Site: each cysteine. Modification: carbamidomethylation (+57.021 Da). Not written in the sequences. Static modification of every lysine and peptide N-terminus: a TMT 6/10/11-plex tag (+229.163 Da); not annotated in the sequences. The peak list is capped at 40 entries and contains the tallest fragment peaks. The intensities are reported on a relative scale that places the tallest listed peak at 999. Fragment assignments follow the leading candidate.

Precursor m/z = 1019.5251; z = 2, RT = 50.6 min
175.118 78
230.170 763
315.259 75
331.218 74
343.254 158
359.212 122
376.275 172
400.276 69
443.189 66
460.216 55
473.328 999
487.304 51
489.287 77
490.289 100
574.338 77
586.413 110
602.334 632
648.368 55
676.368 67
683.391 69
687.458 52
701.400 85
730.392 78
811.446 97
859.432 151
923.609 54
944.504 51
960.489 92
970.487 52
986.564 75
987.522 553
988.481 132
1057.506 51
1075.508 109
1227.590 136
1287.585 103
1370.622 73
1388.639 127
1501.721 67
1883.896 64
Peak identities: 376.275 -> y1 +K, 473.328 -> y2 +P, 586.413 -> y3 +L, 687.458 -> y4 +T, 343.254 -> b1 +L, 400.276 -> b2 +G, 487.304 -> b3 +S, 602.334 -> b4 +D, 730.392 -> b6 +GA, 859.432 -> b7 +E, 988.481 -> b8 +E, 1075.508 -> b9 +S, 986.564 -> y7-CH4SO, 1057.506 -> b9-H2O, 1287.585 -> b11-CH4SO, 1388.639 -> b12-CH4SO, 1501.721 -> b13-CH4SO, 315.259 -> a1, 574.338 -> a4, 987.522 -> prec-CH4SO++, 230.170 -> intact tag
Peptide matches:
1. LGSDGAEESM[Oxidation]ETLPK (99%)
Modifications: oxidation on M10 | Formula: C80[13C]8H146N18[15N]2O32S | Share of listed intensity explained: 76% | Cleavages seen: 12 of 14 | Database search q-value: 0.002 | Organism: Mus musculus | Neutral mass: 2037.036 Da | Order not fixed by the main ion series: G5-A6, M10-E11

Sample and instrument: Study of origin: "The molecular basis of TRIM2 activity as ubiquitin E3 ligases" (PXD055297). Organisms in this study: Homo sapiens and Mus musculus. Conditions of this sample: method: TMT isobaric labelling, high pH reversed-phase fractionation, nanoLC-MS/MS DDA; fraction: fraction 7. Enzyme used for proteolysis: trypsin. Fragmentation technique: HCD.